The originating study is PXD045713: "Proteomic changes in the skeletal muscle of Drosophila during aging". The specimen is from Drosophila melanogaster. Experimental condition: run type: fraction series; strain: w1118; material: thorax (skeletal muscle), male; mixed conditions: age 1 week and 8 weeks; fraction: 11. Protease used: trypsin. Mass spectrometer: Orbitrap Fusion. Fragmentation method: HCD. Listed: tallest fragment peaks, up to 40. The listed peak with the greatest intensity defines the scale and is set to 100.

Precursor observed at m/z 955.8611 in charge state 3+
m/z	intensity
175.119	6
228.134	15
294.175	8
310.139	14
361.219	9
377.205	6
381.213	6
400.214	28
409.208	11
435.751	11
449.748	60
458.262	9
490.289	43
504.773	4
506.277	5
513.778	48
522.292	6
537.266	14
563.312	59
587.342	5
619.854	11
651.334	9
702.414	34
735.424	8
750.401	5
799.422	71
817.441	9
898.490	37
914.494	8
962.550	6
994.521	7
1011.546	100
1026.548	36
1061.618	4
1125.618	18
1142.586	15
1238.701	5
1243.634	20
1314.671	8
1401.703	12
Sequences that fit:
1. (tmt)-M(ox)LPPDVQVILLSATMPPDVLEVSR, probability 0.99
PTMs: a TMT 6/10/11-plex tag on the N-terminus and oxidation on M1 | Monoisotopic mass: 2864.5594 Da | Precursor error: +0.7 ppm | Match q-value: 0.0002 | Order not fixed by the main ion series: P4-D5, V19-E21, V22-S23
Peak annotations: y_9 (1011.546), b_5 (799.422), b_2 (490.289), b_6 (898.490), b_7 (1026.548), y_6 (702.414), y_7-18^2 (400.214), y_11 (1243.634), b_8 (1125.618), int VQ (228.134), y_10 (1142.586), int PPD (310.139), int PPDVQ (537.266), y_13 (1401.703), int PPDV (409.208), y_7 (817.441), y_3 (361.219), int PPDVLE (651.334), y_12 (1314.671), y_8 (914.494), b_5-64 (735.424), y_9-17 (994.521), b_7-64 (962.550), y_1 (175.119), b_1 (377.205), int PPDVL (522.292), b_9 (1238.701), b_3 (587.342), y_9^2 (506.277), b_8-64 (1061.618)